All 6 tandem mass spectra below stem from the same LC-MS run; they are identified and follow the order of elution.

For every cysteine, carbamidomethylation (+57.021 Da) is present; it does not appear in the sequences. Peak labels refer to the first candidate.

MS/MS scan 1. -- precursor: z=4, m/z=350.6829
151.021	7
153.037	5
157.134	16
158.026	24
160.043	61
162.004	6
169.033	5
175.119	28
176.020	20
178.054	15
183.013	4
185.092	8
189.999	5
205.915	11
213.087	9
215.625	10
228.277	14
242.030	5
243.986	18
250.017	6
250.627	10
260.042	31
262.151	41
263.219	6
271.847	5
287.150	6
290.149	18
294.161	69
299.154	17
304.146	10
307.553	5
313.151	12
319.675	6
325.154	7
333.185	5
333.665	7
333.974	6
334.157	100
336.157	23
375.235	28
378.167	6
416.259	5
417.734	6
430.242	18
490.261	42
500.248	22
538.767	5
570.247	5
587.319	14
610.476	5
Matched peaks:
157.134,a2+
175.119,y1+
215.625,y4++
262.151,y2+
319.675,y6++
333.185,y3+
417.734,y8++
430.242,y4+
Putative peptide: AIEDHPVHAPASR
P(correct): 0.99

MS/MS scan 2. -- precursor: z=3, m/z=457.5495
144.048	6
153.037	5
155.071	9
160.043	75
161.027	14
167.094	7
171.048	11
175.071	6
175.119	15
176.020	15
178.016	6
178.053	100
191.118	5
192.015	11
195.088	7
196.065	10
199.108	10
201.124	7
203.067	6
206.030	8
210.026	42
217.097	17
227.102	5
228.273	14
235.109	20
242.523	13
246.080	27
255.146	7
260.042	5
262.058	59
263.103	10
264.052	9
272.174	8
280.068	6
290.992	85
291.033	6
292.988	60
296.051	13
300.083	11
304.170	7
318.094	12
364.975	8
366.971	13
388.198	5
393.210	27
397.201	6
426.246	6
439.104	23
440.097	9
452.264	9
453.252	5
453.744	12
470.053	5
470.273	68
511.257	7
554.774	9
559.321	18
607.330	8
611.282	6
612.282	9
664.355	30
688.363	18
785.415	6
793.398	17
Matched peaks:
175.119,y1+
235.109,a2+
255.146,y2-NH3+
263.103,b2+
272.174,y2+
300.083,internal DSD-H2O
304.170,y5++
318.094,internal DSD
388.198,y7-H2O++
397.201,y7++
452.264,y4-H2O+
453.744,y8++
470.273,y4+
511.257,y9++
554.774,y10++
607.330,y5+
612.282,y11++
664.355,y6+
793.398,y7+
Putative peptide: FDSDLEGHPTPR
P(correct): 0.99

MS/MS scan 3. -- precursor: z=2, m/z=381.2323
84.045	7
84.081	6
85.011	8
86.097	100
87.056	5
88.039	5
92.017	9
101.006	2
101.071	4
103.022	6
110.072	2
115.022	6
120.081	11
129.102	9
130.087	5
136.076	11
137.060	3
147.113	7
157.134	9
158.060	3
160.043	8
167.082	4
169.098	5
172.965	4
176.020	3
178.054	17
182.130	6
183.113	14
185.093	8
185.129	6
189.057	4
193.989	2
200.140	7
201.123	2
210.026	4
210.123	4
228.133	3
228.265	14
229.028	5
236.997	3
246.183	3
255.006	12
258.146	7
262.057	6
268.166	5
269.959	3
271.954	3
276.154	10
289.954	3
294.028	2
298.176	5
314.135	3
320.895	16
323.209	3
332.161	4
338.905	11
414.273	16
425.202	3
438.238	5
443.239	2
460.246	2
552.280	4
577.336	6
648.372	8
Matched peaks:
84.081,immonium K-NH3
86.097,immonium L/I
129.102,y1-H2O+
130.087,y1-NH3+
136.076,immonium Y
147.113,y1+
157.134,a2+
185.129,b2+
246.183,y2+
268.166,internal PAV
332.161,internal AYP
414.273,y4+
577.336,y5+
648.372,y6+
Putative peptide: IAYPAVK
P(correct): 0.95

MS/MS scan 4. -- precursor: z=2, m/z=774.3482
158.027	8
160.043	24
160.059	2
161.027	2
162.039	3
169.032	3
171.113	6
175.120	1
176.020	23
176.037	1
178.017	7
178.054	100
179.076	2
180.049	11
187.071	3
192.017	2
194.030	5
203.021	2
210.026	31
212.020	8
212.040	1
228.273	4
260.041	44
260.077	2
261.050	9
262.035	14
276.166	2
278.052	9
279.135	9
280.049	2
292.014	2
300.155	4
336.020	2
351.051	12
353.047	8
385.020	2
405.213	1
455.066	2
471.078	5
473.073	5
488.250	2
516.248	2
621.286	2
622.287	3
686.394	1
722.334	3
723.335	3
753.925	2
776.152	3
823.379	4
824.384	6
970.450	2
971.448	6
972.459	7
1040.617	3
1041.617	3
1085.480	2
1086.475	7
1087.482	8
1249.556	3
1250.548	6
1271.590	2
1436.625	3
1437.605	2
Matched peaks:
171.113,b2+
175.120,y1+
276.166,y2+
300.155,b3+
405.213,y3+
516.248,y4-H2O+
621.286,y5+
722.334,y6+
823.379,y7+
970.450,y8+
1085.480,y9+
Putative peptide: LGEYDFTTSEETR
P(correct): 0.90

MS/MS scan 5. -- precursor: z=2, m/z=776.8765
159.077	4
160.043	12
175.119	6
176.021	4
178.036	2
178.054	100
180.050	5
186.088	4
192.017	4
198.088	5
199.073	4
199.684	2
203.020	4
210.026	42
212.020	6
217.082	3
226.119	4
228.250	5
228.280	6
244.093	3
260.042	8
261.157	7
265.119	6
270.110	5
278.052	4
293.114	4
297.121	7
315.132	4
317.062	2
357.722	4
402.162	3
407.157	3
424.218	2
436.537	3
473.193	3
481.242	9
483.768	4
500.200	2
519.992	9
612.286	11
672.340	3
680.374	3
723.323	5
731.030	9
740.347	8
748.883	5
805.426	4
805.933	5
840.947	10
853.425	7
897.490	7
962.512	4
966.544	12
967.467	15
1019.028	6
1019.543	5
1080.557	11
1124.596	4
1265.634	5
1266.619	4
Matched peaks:
159.077,b2+
261.157,y2+
270.110,b3-H2O+
424.218,y3+
473.193,b5+
481.242,y4+
612.286,y5+
723.323,y6-NH3+
740.347,y6+
853.425,y7+
967.467,y8+
1080.557,y9+
1265.634,y11+
Putative peptide: ASEGQLNLQMGYNK
P(correct): 0.99

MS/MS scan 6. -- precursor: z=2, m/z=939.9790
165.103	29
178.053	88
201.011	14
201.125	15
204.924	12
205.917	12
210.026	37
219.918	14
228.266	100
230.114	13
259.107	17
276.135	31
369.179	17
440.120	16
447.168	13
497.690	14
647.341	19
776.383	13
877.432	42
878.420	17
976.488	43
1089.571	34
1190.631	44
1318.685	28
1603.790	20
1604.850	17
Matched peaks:
201.125,y2-NH3+
230.114,internal QT
259.107,b2-NH3+
276.135,b2+
647.341,y6+
776.383,y7+
877.432,y8+
976.488,y9+
1089.571,y10+
1190.631,y11+
1318.685,y12+
Putative peptide: FQEGVQTLVTESENVAK
P(correct): 0.99

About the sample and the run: Origin (species): Temnothorax nylanderi. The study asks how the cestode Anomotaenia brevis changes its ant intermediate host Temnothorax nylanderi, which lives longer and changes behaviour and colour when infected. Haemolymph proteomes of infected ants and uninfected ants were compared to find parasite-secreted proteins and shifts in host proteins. Haemolymph in ammonium bicarbonate, reduced (DTT), alkylated (iodoacetamide), LysC/trypsin digested, C18 StageTip; nanoLC 50 cm C18, 90 min gradient, Orbitrap Exploris 480 Top20 DDA with HCD. Protease used: trypsin. The data were collected using HCD fragmentation.